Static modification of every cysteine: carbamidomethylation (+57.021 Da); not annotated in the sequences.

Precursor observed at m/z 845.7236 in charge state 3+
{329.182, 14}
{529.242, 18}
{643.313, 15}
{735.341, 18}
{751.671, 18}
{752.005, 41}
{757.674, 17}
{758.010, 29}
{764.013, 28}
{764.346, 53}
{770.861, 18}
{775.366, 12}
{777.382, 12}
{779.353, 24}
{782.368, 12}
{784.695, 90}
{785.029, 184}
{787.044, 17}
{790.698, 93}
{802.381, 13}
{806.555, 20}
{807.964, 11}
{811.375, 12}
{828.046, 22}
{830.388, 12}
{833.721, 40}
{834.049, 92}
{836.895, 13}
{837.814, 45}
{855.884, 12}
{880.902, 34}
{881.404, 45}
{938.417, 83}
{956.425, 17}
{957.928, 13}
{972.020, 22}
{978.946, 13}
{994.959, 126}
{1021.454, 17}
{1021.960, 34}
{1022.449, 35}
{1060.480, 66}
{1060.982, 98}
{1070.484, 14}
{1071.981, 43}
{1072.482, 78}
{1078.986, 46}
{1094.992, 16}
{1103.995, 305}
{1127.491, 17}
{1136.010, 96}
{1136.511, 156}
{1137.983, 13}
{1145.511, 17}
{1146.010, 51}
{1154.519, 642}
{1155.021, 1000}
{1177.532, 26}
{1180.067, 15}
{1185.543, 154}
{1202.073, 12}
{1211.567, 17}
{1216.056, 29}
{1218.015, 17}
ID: NLTSMLDGYAMQCGHHLNINVF (0.99)
Elemental formula: C109H167N31O33S3; Mass error: -0.6 ppm; Intensity explained: 71%; Cleavages seen: 12 of 21; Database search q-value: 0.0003
Fragment ions:
- 735.341: y12^2
- 770.861: y13^2
- 880.902: y15^2
- 938.417: y16^2
- 994.959: y17^2
- 1060.480: y18^2
- 1103.995: y19^2
- 1154.519: y20^2
- 329.182: b3
- 775.366: b7
- 1022.449: b18^2
- 1078.986: b19^2
- 1136.010: b20^2
- 1185.543: b21^2
- 1094.992: y19-H2O^2
- 1145.511: y20-H2O^2
- 1146.010: y20-NH3^2
- 529.242: b5-H2O
- 643.313: b6-NH3
- 956.425: b17-H2O^2
- 1070.484: b19-NH3^2
- 1127.491: b20-NH3^2
- 881.404: y15^2 13C
- 1060.982: y18^2 13C
- 1136.511: b20^2 13C
- 1155.021: y20^2 13C

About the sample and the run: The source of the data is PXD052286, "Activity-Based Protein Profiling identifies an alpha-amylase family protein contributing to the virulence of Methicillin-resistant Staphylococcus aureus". The origin of the sample is Staphylococcus aureus. Recorded for this sample: strain: USA300 JE2; material: cells; medium: tryptic soy agar with 100 mM MgCl2; time: 24 h growth; extract: streptavidin enrichment of probe-labelled proteins. For digestion, trypsin was used. Fragmentation: CID; instrument: LTQ Orbitrap.